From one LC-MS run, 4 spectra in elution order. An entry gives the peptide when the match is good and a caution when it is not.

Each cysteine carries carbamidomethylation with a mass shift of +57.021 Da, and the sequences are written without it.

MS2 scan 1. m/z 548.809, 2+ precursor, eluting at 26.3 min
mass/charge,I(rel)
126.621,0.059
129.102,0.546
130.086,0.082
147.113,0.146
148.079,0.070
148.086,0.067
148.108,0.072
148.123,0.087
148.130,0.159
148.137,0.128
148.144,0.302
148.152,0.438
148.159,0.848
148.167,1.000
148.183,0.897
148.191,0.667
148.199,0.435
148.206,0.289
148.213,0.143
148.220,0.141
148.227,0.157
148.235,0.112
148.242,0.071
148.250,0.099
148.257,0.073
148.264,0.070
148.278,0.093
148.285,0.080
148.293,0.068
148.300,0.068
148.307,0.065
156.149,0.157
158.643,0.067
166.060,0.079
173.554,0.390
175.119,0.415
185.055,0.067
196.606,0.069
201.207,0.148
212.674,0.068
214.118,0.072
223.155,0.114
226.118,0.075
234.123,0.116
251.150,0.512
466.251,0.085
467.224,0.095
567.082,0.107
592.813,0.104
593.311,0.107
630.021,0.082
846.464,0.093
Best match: none found

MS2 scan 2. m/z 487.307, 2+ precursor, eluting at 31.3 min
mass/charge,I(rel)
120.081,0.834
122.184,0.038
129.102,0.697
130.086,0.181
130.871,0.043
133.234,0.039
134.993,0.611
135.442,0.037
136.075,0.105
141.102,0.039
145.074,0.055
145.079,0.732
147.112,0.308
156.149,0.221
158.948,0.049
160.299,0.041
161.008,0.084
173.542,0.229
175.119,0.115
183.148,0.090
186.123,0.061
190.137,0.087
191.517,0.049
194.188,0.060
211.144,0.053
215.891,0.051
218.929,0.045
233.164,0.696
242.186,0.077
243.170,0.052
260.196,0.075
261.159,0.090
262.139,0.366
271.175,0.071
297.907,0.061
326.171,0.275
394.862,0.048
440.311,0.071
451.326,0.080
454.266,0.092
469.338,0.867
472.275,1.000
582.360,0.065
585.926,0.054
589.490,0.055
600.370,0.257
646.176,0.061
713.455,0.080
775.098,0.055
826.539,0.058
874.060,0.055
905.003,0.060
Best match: FIIKPIDK
Estimated confidence: probable
Fragment ions: 472.275 -> y4+, 120.081 -> immonium F, 129.102 -> y1-H2O+, 233.164 -> a2+, 262.139 -> y2+, 147.112 -> y1+, 326.171 -> PID internal, 600.370 -> y5+, 130.086 -> y1-NH3+, 454.266 -> y4-H2O+, 183.148 -> PI-CO internal, 261.159 -> b2+, 713.455 -> y6+, 242.186 -> IK internal, 582.360 -> b5-NH3+, 826.539 -> y7+, 211.144 -> PI internal

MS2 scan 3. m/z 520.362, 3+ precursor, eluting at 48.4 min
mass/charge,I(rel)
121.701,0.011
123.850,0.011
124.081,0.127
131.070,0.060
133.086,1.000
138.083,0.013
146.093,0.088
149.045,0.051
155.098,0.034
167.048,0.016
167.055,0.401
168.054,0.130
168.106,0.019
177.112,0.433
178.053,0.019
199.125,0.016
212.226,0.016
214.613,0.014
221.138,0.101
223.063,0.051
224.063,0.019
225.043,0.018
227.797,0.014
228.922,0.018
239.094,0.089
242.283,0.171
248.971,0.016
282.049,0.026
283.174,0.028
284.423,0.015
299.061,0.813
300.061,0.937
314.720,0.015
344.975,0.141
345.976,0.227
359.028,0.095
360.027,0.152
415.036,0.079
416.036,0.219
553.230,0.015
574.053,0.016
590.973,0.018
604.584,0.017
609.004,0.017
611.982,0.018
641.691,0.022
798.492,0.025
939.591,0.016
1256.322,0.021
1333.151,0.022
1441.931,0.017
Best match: none found

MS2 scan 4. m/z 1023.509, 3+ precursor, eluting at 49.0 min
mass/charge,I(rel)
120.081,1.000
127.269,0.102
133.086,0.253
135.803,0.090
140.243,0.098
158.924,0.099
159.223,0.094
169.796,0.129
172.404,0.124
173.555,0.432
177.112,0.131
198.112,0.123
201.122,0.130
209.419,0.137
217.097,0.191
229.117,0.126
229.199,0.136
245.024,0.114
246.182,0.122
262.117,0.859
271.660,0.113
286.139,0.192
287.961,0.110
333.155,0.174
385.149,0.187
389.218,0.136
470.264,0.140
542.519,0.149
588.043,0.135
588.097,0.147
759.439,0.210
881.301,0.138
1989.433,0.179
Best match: unassigned

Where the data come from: Digestion enzyme: trypsin. Spectra from Orbitrap Fusion.